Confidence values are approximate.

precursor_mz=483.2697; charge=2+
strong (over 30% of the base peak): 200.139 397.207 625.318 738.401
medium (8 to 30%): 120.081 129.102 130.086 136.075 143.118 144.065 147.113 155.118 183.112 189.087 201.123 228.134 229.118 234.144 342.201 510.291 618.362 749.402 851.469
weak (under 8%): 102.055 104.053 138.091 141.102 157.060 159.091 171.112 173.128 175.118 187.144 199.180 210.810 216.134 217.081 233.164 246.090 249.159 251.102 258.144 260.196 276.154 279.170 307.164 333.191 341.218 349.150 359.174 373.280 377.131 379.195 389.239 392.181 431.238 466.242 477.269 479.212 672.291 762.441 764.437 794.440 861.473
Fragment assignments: 147.113: y1 +K, 234.144: y2 +S, 397.207: y3 +Y, 510.291: y4 +I, 625.318: y5 +D, 738.401: y6 +I, 228.134: b2 +NL, 341.218: b3 +I, 129.102: y1-H2O, 130.086: y1-NH3, 216.134: y2-H2O, 379.195: y3-H2O, 200.139: a2, 201.123: int(ID-CO), 229.118: int(ID), 251.102: int(YS), 342.201: int(LID), 392.181: int(DIY), 479.212: int(DIYS), 136.075: Imm-Y
Call: NLIDIYSK
Confidence in the match: 95%
Chemical formula: C44H72N10O14
Theoretical neutral mass: 964.5229 Da
Precursor mass error: +2.0 ppm
Bond coverage: 6 of 7
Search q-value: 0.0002
Neutral mass: 964.525 Da

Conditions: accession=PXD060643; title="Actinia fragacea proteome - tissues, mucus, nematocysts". The specimen is from Actinia fragacea. Proteome survey of the sea anemone Actinia fragacea, comparing the venomous nematocyst extract with four tissues (acrorhagi, tentacles, mesenteric filaments, column) and mucus secretion. Nematocysts were isolated from pooled tentacles of specimen batches, and tissues and mucus were dissected from three specimens, to catalogue toxins, antimicrobial peptides and other bioactive proteins. Conditions of this sample: material: nematocysts; extract: SDT buffer protein extract, trypsin digest. Digestion enzyme: trypsin. Spectra from Q Exactive HF.